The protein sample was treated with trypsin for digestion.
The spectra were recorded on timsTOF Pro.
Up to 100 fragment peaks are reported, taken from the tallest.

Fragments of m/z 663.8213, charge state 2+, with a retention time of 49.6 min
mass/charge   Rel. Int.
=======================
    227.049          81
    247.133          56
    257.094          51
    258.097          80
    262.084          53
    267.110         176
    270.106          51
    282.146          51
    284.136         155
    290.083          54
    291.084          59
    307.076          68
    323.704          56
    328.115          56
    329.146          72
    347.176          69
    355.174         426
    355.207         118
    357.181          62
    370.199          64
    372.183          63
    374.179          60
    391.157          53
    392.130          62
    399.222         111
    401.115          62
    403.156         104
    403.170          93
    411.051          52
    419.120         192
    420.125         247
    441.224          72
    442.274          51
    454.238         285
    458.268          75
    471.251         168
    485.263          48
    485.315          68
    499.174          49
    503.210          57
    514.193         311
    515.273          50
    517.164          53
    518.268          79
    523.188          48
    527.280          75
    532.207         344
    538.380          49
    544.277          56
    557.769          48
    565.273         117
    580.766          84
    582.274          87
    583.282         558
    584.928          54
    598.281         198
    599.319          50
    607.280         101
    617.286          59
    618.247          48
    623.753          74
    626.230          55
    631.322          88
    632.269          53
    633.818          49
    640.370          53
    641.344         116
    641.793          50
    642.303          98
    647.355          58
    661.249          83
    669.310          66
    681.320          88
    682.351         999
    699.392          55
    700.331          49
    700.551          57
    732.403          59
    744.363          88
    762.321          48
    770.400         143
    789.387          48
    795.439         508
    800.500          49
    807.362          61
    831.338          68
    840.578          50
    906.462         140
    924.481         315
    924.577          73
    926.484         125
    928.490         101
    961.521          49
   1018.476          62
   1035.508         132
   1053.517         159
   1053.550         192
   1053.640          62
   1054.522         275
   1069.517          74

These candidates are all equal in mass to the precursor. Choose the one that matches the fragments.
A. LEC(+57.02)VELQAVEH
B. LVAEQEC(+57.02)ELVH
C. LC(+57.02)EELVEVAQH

C; LC(+57.02)EELVEVAQH. Matching b and y ions: 5 for A, 1 for B and 12 for C.

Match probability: 0.99
What each peak is: [(262.084, "internal C(+57.02)E-CO"), (267.110, "y2-NH3+"), (284.136, "y2+"), (290.083, "internal C(+57.02)E"), (355.174, "y3+"), (399.222, "internal VEVA"), (403.170, "b3+"), (454.238, "y4+"), (514.193, "b4-H2O+"), (518.268, "y9-H2O++"), (532.207, "b4+"), (565.273, "y5-H2O+"), (583.282, "y5+"), (598.281, "y10-H2O++"), (607.280, "y10++"), (682.351, "y6+"), (744.363, "b6+"), (795.439, "y7+"), (906.462, "y8-H2O+"), (924.481, "y8+"), (1035.508, "y9-H2O+"), (1053.517, "y9+")]